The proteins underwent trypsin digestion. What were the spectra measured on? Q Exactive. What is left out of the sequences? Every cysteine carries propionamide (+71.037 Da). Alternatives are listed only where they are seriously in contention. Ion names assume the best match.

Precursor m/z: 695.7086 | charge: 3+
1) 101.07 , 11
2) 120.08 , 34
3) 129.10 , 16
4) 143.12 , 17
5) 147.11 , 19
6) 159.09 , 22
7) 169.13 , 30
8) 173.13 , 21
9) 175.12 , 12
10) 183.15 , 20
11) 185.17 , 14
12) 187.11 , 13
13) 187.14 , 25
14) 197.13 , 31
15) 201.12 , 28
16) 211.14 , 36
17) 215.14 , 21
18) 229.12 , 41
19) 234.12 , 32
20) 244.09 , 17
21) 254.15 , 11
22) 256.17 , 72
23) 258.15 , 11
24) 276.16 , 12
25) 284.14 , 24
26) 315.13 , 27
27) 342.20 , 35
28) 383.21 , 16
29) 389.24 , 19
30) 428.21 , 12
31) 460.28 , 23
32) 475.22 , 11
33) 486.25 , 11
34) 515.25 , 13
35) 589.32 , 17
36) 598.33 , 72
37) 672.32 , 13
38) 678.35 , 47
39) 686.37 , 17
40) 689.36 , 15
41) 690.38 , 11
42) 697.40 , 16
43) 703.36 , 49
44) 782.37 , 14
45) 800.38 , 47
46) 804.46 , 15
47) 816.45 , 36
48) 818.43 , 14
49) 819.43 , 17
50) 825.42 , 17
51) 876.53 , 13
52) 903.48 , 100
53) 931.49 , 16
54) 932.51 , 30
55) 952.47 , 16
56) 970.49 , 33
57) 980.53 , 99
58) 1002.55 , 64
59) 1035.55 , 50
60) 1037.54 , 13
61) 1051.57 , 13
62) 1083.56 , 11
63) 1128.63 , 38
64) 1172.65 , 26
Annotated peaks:
y1 +K 147.11
y2 +E 276.16
y3 +L 389.24
y4 +A 460.28
y5 +E 589.32
y6 +N 703.36
y7 +L 816.45
y8 +S 903.48
y9 +V 1002.55
y11 +GI 1172.65
b2 +LT 215.14
b5 +GVD 486.25
b7 +GE 672.32
b8 +Q 800.38
b10 +IG 970.49
b11 +I 1083.56
y1-H2O 129.10
y2-H2O 258.15
b2-H2O 197.13
b3-H2O 254.15
b8-H2O 782.37
b10-H2O 952.47
a2 187.14
internal-GEQ 315.13
internal-GEQI 428.21
imm. Q 101.07
Suggested sequence: LTGVDGEQIGIVSLNEALEK
Probability: 99%
Runners-up: nothing close
Bonds covered: 15 of 19; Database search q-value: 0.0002